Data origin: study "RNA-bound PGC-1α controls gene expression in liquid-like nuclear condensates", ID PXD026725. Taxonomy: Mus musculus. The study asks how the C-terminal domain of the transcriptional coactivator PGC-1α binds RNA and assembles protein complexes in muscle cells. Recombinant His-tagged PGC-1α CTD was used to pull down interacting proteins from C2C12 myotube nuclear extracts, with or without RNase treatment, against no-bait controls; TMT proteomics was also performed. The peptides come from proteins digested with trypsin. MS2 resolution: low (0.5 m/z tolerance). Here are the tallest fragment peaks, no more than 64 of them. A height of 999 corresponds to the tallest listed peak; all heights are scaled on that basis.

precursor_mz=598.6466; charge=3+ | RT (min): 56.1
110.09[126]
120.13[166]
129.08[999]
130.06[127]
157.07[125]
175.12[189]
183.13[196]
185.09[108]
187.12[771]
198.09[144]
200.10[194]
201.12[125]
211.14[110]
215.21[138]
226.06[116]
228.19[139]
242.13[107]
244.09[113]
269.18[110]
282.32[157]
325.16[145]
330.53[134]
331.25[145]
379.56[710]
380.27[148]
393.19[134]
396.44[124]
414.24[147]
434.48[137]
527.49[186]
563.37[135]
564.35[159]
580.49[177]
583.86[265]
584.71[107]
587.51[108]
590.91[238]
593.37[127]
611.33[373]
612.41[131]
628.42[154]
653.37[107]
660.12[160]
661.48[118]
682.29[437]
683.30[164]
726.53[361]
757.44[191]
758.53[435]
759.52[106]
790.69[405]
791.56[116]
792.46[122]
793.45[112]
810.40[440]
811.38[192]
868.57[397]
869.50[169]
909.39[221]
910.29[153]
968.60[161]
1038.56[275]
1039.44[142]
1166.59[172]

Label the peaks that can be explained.
175.12 y1 | 393.19 y3 | 611.33 y5 | 682.29 y6 | 810.40 y7 | 909.39 y8 | 1038.56 y9 | 1166.59 y10 | 726.53 y13++ | 790.69 y14++ | 215.21 b2 | 628.42 b6 | 434.48 b8-H2O++ | 187.12 a2 | 612.41 y5 isotope | 683.30 y6 isotope | 811.38 y7 isotope | 910.29 y8 isotope | 1039.44 y9 isotope

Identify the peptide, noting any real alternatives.
TLKDAVKEVQASMMSR - 0.99

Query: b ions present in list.
b2 and b6.

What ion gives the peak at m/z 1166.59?
The annotation at m/z 1166.59 is y10, which stands for the last 10 residues (KEVQASMMSR), charge 1+.